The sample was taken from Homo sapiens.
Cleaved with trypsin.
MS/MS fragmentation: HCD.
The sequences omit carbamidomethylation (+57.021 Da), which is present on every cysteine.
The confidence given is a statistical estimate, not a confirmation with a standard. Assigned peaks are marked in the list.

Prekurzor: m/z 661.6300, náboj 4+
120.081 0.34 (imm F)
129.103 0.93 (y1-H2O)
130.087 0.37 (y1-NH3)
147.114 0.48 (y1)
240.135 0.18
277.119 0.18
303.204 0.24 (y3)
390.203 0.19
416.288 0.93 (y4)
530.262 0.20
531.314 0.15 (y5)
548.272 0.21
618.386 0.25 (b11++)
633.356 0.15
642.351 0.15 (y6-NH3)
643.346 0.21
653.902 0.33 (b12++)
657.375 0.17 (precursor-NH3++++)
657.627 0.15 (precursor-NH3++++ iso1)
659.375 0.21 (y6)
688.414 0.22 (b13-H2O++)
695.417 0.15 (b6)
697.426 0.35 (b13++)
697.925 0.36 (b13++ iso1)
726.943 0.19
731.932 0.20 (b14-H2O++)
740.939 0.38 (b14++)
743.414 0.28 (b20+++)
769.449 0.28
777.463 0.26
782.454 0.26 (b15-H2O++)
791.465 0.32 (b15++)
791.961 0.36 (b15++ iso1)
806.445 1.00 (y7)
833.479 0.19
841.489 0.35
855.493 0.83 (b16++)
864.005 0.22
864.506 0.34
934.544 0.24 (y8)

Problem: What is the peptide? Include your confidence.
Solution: RVQTPLLRATVASSTQKFQDLGVK
Probability: 0.99

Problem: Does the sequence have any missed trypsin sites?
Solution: missed=3; after R1, R8 and K17.

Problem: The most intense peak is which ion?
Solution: m/z 806.445 is y7: the last 7 residues (FQDLGVK), charge 1+.

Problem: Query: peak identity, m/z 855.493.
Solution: The ion b16++ accounts for m/z 855.493: the first 16 residues (RVQTPLLRATVASSTQ), charge 2+.

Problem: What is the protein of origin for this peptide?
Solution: Septin-9 (SEPTIN9, Q9UHD8), residues 46 to 69.